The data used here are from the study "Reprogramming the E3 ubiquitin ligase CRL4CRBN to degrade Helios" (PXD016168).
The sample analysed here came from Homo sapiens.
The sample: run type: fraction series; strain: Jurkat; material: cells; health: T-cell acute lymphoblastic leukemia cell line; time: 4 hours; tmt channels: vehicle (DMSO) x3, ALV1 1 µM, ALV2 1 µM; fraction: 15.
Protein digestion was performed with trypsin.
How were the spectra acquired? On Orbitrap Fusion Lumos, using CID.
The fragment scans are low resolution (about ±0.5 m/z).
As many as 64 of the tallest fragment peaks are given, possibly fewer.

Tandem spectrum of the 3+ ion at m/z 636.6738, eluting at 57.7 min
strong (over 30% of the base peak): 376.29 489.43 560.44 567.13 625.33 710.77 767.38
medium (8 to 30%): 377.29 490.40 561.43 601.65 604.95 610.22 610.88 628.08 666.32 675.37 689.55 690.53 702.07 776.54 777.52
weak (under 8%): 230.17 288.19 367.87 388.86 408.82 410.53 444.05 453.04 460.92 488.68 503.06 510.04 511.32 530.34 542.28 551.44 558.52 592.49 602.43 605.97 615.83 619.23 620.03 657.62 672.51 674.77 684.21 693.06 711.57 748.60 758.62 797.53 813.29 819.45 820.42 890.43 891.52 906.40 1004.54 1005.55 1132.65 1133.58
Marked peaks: {"y1": 376.29, "y2": 489.43, "y3": 560.44, "y4": 689.55, "y5": 776.54, "y5^2+": 388.86, "y6^2+": 453.04, "y7^2+": 510.04, "b4": 819.45, "b5": 890.43, "b6": 1004.54, "b7": 1132.65, "b7^2+": 567.13, "b10^2+": 710.77, "y1 13C": 377.29, "y2 13C": 490.40, "y3 13C": 561.43, "y5 13C": 777.52}
Top hit: [TMT6plex]-QQWM[Oxidation]ANQSEALK[TMT6plex]
ID confidence: 99%
Error: +1.0 ppm; Share of listed intensity explained: 50%; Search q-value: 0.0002; Protein match: Probable E3 ubiquitin-protein ligase IRF2BPL (IRF2BPL, Q9H1B7); Location: 567-578; Species: Homo sapiens; Order not shown by the fragments: Q1-M4